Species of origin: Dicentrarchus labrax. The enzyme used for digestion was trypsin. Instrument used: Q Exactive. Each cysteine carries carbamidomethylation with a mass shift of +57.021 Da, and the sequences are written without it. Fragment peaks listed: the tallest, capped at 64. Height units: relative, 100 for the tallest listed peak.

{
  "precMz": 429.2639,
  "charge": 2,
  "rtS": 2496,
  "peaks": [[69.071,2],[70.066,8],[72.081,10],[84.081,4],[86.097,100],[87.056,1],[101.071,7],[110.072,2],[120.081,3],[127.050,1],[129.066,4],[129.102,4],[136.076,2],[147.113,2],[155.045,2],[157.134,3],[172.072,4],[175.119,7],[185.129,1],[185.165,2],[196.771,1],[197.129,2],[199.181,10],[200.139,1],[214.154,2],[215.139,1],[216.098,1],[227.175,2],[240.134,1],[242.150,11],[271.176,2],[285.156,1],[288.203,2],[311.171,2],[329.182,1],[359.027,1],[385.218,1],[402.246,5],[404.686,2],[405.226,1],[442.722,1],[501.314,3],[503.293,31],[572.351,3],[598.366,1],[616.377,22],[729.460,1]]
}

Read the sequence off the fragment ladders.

The neutral mass of the precursor (m/z 429.2639, 2+) is 856.513 Da.

Starting from water plus a proton (19.018), the y series reads from the C-terminus:
y1 175.119: +156.101 = R
y2 288.203: +113.084 = L/I
y3 402.246: +114.043 = N
y4 503.293: +101.047 = T
y5 616.377: +113.084 = L/I
y6 729.460: +113.083 = L/I
Subtracting the last y ion from MH+: 128.06 = a gap that fits Q, or A + G (order open)

With a proton (1.007) as the starting point, the b ladder from the N-terminus reads:
b 129.066: +128.059 = a gap that fits Q, or A + G (order open)
b 242.150: +113.084 = L/I

So far the sequence reads [128.059]LLTNLR, with masses in place of the unread parts. Any L could be I.

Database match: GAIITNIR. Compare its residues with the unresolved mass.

GA weighs 128.059, for the gap of 128.059.
Total: 856.513 Da calculated, 856.513 Da from the precursor.

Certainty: 99%
Explained peaks:
175.119: y1 +R
288.203: y2 +I
402.246: y3 +N
503.293: y4 +T
616.377: y5 +I
729.460: y6 +I
129.066: b2 +GA
242.150: b3 +I
271.176: y2-NH3
385.218: y3-NH3
598.366: y5-H2O
101.071: a2
214.154: a3
157.134: int(AI-CO)
185.129: int(AI)
197.129: int(IT-H2O)
199.181: int(II-CO)
215.139: int(IT)
216.098: int(TN)
227.175: int(II)
311.171: int(ITN-H2O)
329.182: int(ITN)
86.097: immonium L/I
87.056: immonium N